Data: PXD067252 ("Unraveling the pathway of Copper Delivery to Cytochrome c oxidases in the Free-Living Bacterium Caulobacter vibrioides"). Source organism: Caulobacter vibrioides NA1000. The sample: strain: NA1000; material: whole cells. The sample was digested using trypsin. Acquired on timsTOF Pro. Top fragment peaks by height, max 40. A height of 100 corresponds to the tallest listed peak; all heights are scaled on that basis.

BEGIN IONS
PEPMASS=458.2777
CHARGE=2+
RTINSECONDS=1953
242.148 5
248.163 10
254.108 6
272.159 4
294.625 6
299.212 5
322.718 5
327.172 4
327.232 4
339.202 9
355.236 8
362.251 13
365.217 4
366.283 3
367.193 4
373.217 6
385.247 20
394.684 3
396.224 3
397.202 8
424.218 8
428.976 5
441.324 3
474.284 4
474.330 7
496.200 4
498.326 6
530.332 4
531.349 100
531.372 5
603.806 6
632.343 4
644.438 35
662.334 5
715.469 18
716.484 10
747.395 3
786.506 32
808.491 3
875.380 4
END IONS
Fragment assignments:
531.349 y5
644.438 y6
786.506 y8
385.247 y8-NH3 2+
715.469 y7
248.163 y2
355.236 internal AIGI
424.218 b5-H2O
474.330 y4
322.718 y6 2+
242.148 internal AIG
367.193 b4-H2O
Best match: EAAIGILTK
Probability: 99%
Molecular formula: C41H74N10O13
Intensity explained: 64%
Organism: Caulobacter vibrioides
Observed mass: 914.541 Da